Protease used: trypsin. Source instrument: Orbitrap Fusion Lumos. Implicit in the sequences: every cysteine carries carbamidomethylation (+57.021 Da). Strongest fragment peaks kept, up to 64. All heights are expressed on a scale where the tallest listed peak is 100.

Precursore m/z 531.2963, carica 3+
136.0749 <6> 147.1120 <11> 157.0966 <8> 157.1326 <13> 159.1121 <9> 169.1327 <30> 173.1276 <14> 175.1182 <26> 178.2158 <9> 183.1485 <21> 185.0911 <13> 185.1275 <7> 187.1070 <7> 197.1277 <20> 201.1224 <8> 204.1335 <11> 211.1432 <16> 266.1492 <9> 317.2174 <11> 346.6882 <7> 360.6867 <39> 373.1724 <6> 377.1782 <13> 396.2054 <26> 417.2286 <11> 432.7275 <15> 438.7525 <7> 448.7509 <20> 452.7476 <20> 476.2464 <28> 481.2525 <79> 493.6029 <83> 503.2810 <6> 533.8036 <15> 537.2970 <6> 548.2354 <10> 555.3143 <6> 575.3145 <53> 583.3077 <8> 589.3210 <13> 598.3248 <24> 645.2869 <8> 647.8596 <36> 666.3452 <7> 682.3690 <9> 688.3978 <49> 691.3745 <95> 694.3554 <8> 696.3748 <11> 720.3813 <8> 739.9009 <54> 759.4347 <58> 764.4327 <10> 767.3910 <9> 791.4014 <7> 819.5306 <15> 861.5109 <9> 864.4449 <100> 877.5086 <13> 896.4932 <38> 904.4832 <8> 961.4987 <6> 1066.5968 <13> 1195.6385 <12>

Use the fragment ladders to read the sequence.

With m/z 531.2963 and charge 3+, the precursor has a neutral mass of 1590.867 Da.

y series, C-terminal end first, starting from the mass of water plus a proton (19.018):
y1 175.1182: +156.1004 = R
y3 377.1782: +202.0600 = a gap (could be A + M, or D + S, in either order)
y4 476.2464: +99.0682 = V
y5 575.3145: +99.0681 = V
y6 688.3978: +113.0833 = L/I
y7 759.4347: +71.0369 = A
y8 896.4932: +137.0585 = H
y10 1066.5968: +170.1036 = a gap (could be A + V, or G + L/I, in either order)
y11 1195.6385: +129.0417 = E
The gap from the last y ion to the whole peptide (MH+) is 396.24, which corresponds to a gap, not read here

Reading from the N-terminal end, the b series starts at a proton (1.007):
b2 211.1432: +210.1359 = a gap (could be L/I + P, in either order)
b 583.3077: +372.1645 = tentatively W + W
b 904.4832: +321.1755 = a gap, not read here

The complement of y 1195.6385 lies 186.10 from b 211.1432: a gap (could be S + V, in either order)
The complement of y 1066.5968 lies 57.02 from b 583.3077: G
The complement of y 896.4932 lies 113.08 from b 583.3077: L/I

These steps get as far as <210.1359><186.10>EGLHALVV<202.0600>R, leaving the gaps open. L = Leu or Ile.

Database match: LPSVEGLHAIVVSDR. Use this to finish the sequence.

210.1359 = LP (calculated 210.137)
186.10 = SV (calculated 186.100)
202.0600 = SD (calculated 202.059)
Peptide mass: 1590.873 Da (calculated).

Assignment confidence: confident, 99%
Ion assignments:
int. PS-CO	157.0966
int. AI-CO	157.1326
int. SV-CO	159.1121
y1+	175.1182
a2+	183.1485
int. PS	185.0911
int. AI	185.1275
int. SV	187.1070
b2+	211.1432
int. SVEG	373.1724
y3+	377.1782
b8++	417.2286
y8++	448.7509
b9++	452.7476
y4+	476.2464
y14+++	493.6029
y10++	533.8036
a6+	555.3143
y5+	575.3145
b6+	583.3077
y11-H2O++	589.3210
y11++	598.3248
y12++	647.8596
y13-H2O++	682.3690
y6+	688.3978
y13++	691.3745
y14++	739.9009
y7+	759.4347
y8+	896.4932
b9+	904.4832
y10+	1066.5968
y11+	1195.6385